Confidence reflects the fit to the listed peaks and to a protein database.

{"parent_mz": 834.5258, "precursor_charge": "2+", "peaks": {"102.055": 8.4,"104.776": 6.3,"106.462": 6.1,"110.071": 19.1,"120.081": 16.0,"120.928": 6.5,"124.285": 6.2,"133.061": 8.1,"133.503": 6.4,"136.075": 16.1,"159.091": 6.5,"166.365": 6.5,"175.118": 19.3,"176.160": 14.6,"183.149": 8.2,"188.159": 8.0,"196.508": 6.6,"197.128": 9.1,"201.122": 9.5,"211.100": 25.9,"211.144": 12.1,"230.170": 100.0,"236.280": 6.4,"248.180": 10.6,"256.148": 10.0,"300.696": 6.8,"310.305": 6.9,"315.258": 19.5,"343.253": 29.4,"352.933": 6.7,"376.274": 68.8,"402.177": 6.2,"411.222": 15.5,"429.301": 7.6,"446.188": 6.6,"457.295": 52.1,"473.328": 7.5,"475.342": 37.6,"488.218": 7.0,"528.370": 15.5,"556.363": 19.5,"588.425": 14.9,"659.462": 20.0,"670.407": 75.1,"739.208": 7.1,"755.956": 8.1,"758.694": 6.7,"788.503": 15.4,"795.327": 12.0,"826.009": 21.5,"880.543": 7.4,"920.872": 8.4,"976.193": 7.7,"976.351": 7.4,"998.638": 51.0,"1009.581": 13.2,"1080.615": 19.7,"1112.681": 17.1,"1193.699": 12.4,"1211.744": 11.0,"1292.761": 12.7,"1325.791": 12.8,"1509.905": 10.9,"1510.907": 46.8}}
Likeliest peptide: [TMT6plex]-LNVNPIEAIVK[TMT6plex]
Posterior probability: 0.99
Modified residues: a TMT 6/10/11-plex tag on the N-terminus and a TMT 6/10/11-plex tag on K11
Precursor mass error: -1.0 ppm
Matched intensity: 64%
Bond coverage: 9 of 10
Taxon: Nematostella vectensis
Neutral mass: 1667.037 Da
Order not fixed by the main ion series: P5-I6
Fragment assignments:
m/z 102.055: immonium E
m/z 183.149: int. PI-CO
m/z 211.144: int. PI
m/z 230.170: cleaved tag
m/z 315.258: a1
m/z 343.253: b1
m/z 376.274: y1
m/z 411.222: int. PIEA
m/z 429.301: a2
m/z 457.295: b2
m/z 475.342: y2
m/z 528.370: a3
m/z 556.363: b3
m/z 588.425: y3
m/z 659.462: y4
m/z 670.407: b4
m/z 788.503: y5
m/z 826.009: precursor-NH3++
m/z 880.543: b6
m/z 998.638: y7
m/z 1009.581: b7
m/z 1080.615: b8
m/z 1112.681: y8
m/z 1193.699: b9
m/z 1211.744: y9
m/z 1292.761: b10
m/z 1325.791: y10

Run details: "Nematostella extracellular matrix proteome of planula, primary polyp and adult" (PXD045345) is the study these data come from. Organism(s): Nematostella vectensis. Recorded for this sample: material: decellularized mesoglea (extracellular matrix). Proteins were digested with trypsin. The instrument used was Q Exactive.